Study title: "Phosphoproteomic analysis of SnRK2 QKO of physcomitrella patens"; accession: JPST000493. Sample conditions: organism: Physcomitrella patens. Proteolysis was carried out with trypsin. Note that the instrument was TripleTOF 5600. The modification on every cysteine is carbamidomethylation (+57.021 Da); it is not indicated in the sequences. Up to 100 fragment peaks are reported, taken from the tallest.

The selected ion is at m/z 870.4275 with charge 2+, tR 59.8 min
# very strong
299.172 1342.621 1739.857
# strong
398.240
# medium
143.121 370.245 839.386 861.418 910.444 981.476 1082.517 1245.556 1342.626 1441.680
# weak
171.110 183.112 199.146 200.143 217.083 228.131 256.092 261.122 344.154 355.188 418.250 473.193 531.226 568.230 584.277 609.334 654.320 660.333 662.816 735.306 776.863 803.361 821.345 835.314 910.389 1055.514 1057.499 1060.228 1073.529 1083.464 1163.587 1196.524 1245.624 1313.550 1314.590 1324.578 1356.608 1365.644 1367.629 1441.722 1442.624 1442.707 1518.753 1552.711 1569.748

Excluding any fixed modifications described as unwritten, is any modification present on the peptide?
No modification to report.

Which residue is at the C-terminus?
Lysine, written K.

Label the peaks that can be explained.
  609.33 y5
  839.39 y7 +DD
  1082.52 y10 +TAA
  1245.56 y11 +Y
  1342.62 y12 +P
  1441.68 y13 +V
  1569.75 y14 +Q
  171.11 b2 +AV
  299.17 b3 +Q
  398.24 b4 +V
  1365.64 b13
  662.82 y12-H2O(2+)
  1552.71 y14-NH3
  776.86 y14-NH3(2+)
  143.12 a2
  370.25 a4
  861.42 prec-H2O(2+)
  1739.86 prec
  261.12 int PY

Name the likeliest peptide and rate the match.
AVQVPYTAADDSFLDK
How sure: near certain, 99%